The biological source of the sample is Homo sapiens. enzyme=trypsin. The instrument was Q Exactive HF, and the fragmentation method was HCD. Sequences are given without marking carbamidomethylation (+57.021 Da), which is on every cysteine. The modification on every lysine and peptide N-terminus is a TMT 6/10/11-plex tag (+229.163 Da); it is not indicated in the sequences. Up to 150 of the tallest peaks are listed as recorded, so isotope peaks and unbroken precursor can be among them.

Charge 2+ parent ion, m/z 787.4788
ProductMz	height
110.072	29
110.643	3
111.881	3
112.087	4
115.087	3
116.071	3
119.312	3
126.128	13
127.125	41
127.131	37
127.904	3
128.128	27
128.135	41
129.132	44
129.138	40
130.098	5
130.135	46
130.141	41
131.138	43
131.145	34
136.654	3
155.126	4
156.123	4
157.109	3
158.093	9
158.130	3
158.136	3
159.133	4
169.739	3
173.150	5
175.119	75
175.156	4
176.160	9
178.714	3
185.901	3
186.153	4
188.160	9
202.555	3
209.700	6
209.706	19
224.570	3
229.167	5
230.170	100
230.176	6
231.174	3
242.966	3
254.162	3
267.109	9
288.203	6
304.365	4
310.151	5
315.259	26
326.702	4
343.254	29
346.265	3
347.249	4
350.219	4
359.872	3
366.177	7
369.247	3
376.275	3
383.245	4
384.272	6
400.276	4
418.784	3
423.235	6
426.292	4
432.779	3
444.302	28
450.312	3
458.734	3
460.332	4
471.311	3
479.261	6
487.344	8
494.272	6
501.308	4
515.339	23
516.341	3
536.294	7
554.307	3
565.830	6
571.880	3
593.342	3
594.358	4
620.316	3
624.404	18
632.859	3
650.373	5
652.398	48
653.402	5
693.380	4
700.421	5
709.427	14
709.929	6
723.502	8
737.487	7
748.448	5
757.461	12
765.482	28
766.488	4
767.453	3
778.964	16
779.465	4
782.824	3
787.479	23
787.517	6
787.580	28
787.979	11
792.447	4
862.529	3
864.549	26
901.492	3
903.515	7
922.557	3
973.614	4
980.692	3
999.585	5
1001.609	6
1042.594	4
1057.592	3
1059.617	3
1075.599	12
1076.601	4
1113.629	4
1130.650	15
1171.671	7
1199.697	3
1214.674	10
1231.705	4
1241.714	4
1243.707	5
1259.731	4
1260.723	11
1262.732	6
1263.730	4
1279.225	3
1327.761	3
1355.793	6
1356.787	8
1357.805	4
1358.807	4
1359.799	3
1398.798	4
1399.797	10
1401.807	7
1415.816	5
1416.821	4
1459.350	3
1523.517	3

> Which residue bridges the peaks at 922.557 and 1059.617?
Observed 137.060, residue mass 137.059, matched to histidine (H).

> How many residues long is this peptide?
The peptide is 11 residues long.

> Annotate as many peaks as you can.
y1 +R 175.119 | y7 922.557 | y8 +H 1059.617 | y10 +TA 1231.705 | b1 +I 343.254 | b2 +T 444.302 | b3 +A 515.339 | b4 +H 652.398 | b5 +L 765.482 | b5²⁺ 383.245 | b6 +V 864.549 | b6²⁺ 432.779 | b7 +H 1001.609 | b7²⁺ 501.308 | b8 +E 1130.650 | b8²⁺ 565.830 | b10²⁺ +LR 700.421 | y1-H2O 157.109 | y1-NH3 158.093 | y5-NH3 693.380 | y6-NH3 792.447 | y8-NH3 1042.594 | y9-NH3 1113.629 | y10-NH3 1214.674 | b2-H2O 426.292 | a1 315.259 | a3 487.344 | a4 624.404 | a5 737.487 | a7 973.614 | precursor-NH3²⁺ 778.964 | precursor²⁺ 787.479 | internal HE 267.109 | internal TAH 310.151 | internal HLV 350.219 | internal VHE 366.177 | internal TAHL 423.235 | internal LVHE 479.261 | internal HELR 536.294 | immonium H 110.072 | immonium R-NH3 112.087 | intact tag 230.170 | tag reporter 126.128 | tag reporter 127.125 | tag reporter 127.131 | tag reporter 128.128 | tag reporter 128.135 | tag reporter 129.132 | tag reporter 129.138 | tag reporter 130.135 | tag reporter 130.141 | tag reporter 131.138 | tag reporter 131.145 | intact tag 13C 231.174 | b3 13C 516.341 | b4 13C 653.402 | b5 13C 766.488 | precursor-NH3²⁺ 13C 779.465 | precursor²⁺ 13C 787.979

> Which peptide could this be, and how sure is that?
  ITAHLVHELRR (99%)

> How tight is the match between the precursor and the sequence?
The calculated value is m/z 787.4780, and the resulting error is +1.0 ppm.

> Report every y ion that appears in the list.
y1, y7, y8 and y10.